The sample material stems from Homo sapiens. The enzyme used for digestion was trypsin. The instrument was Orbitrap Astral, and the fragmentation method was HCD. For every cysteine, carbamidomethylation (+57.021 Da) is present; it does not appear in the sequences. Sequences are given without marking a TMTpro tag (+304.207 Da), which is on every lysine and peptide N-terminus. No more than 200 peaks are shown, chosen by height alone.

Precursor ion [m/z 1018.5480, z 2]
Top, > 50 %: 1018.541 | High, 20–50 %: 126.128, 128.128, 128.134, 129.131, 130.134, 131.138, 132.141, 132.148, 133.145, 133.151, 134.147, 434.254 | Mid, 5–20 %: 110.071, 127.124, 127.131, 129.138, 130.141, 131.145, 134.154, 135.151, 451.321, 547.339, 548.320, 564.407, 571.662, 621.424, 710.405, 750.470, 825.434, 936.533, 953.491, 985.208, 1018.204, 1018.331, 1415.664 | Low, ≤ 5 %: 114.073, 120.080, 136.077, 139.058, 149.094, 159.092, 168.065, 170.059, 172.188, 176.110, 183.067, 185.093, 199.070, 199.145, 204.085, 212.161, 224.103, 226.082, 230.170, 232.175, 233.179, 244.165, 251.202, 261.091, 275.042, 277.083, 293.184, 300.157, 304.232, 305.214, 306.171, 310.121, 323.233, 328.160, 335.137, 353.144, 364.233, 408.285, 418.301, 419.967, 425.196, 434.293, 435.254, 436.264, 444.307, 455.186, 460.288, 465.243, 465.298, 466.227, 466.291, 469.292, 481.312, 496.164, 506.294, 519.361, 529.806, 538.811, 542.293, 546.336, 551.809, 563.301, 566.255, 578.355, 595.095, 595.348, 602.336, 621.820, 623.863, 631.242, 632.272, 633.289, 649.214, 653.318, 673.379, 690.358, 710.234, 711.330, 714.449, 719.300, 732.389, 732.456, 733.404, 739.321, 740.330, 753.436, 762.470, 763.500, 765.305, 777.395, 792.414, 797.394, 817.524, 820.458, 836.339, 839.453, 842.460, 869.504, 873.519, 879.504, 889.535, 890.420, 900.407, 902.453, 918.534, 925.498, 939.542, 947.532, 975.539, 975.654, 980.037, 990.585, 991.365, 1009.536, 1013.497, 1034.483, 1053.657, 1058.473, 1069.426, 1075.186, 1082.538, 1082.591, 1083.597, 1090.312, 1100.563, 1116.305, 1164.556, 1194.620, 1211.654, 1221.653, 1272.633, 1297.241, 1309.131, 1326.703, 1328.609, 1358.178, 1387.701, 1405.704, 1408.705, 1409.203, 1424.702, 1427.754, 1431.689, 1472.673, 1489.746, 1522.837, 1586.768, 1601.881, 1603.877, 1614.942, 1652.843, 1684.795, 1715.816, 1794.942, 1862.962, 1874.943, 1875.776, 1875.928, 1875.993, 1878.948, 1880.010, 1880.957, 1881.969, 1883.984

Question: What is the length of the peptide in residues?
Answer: A total of 12 residues.

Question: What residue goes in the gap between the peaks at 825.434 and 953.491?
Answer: Gap 128.057: glutamine (Q), residue mass 128.059.

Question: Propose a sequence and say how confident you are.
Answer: EIYDQFGEEGLK
Conf.: very high, 99%

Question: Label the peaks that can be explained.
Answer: 120.08 = imm(F) | 126.13 = reporter ion | 127.12 = reporter ion | 127.13 = reporter ion | 128.13 = reporter ion | 128.13 = reporter ion | 129.13 = reporter ion | 129.14 = reporter ion | 130.13 = reporter ion | 130.14 = reporter ion | 131.14 = reporter ion | 131.15 = reporter ion | 132.14 = reporter ion | 132.15 = reporter ion | 133.15 = reporter ion | 133.15 = reporter ion | 134.15 = reporter ion | 134.15 = reporter ion | 135.15 = reporter ion | 136.08 = imm(Y) | 300.16 = int EGL | 305.21 = intact tag | 434.25 = b1 | 434.29 = y1-NH3 | 435.25 = b1 isotope | 451.32 = y1 | 547.34 = b2 | 564.41 = y2 | 621.42 = y3 | 710.41 = b3 | 732.46 = y4-H2O | 750.47 = y4 | 825.43 = b4 | 879.50 = y5 | 918.53 = y6-H2O | 925.50 = a5 | 936.53 = y6 | 953.49 = b5 | 1009.54 = precursor-H2O++ | 1018.54 = precursor++ | 1082.54 = b6-H2O | 1100.56 = b6 | 1194.62 = y8-NH3 | 1211.65 = y8 | 1326.70 = y9 | 1415.66 = b9 | 1472.67 = b10 | 1489.75 = y10

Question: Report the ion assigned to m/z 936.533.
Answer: m/z 936.533 is due to y6, that is, the last 6 residues (GEEGLK), charge 1+.